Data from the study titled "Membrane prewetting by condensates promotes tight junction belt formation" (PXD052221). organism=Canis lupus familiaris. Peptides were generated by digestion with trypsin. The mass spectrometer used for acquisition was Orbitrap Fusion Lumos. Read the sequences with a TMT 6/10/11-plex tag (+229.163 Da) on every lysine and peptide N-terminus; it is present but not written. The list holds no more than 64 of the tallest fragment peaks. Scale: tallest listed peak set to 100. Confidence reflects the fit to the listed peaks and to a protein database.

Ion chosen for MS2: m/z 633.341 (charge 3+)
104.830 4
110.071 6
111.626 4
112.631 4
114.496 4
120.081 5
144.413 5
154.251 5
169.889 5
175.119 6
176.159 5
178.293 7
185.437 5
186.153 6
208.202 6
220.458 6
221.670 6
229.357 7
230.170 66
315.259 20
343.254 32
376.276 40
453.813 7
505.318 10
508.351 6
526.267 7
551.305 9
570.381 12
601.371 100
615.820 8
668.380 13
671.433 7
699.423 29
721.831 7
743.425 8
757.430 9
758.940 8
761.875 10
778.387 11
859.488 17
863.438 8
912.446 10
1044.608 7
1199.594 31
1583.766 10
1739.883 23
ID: ILNEMRDQ[Deamidated]YEK, 0.99
Modifications: deamidation on Q8 | Monoisotopic mass: 1897.0021 Da | Cleavages seen: 8 of 10 | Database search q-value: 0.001 | Measured neutral mass: 1897.001 Da | Residues the ladder does not order: L2-N3, M5-R6
Matched peaks:
whole tag: 230.17
a1: 315.26
b1: 343.25
y1: 376.28
y2: 505.32
y6-17(2+): 526.27
b7(2+): 551.31
b3: 570.38
b8(2+): 615.82
y3: 668.38
a4: 671.43
b4: 699.42
b10(2+): 761.88
y10(2+): 778.39
y5: 912.45
y7: 1199.59